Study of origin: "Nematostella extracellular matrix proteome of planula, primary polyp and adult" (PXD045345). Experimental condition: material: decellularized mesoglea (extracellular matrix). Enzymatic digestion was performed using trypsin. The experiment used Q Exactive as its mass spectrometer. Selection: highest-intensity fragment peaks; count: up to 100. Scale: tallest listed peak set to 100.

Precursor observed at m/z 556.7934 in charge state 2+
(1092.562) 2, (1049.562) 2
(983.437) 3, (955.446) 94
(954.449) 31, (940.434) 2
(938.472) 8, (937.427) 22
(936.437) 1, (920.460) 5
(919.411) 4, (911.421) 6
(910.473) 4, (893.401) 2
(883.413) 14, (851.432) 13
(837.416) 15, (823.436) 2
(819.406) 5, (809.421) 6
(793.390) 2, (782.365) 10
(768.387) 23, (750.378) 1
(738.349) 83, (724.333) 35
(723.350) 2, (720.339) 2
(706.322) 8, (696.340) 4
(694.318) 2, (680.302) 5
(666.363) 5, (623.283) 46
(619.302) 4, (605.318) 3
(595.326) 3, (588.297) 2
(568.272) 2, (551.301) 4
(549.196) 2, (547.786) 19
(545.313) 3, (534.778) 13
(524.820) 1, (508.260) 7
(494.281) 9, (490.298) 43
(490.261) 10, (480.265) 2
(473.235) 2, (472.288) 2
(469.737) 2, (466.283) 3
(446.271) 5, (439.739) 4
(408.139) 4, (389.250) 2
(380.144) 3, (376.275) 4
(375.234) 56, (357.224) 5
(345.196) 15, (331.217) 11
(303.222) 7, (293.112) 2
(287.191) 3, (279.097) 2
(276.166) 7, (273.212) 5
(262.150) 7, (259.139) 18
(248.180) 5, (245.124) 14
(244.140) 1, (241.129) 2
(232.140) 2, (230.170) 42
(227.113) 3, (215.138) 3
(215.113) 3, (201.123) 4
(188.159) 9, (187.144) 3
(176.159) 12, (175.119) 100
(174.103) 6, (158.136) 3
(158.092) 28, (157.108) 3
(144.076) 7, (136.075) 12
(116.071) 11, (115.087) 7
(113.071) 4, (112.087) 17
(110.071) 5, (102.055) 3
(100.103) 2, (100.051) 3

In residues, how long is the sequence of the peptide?
Its length is 7 residues.

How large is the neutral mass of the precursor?
1111.572 Da, where the mass equals 2 times (m/z − 1.00728).

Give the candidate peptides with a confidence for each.
1. (tmt)-TYEDLSR (99%)

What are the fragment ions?
| m/z | ion |
|---|---|
| 175.119 | y1 +R |
| 262.150 | y2 +S |
| 375.234 | y3 +L |
| 490.261 | y4 +D |
| 619.302 | y5 +E |
| 782.365 | y6 +Y |
| 331.217 | b1 +(tmt)-T |
| 494.281 | b2 +Y |
| 738.349 | b4 +ED |
| 851.432 | b5 +L |
| 938.472 | b6 +S |
| 157.108 | y1-H2O |
| 158.092 | y1-NH3 |
| 244.140 | y2-H2O |
| 245.124 | y2-NH3 |
| 357.224 | y3-H2O |
| 473.235 | y4-NH3 |
| 720.339 | b4-H2O |
| 920.460 | b6-H2O |
| 303.222 | a1 |
| 466.283 | a2 |
| 595.326 | a3 |
| 823.436 | a5 |
| 910.473 | a6 |
| 547.786 | p-H2O++ |
| 408.139 | internal YED |
| 102.055 | E immonium |
| 112.087 | R-NH3 immonium |
| 136.075 | Y immonium |
| 230.170 | tag ion |

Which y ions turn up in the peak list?
y1, y2, y3, y4, y5 and y6.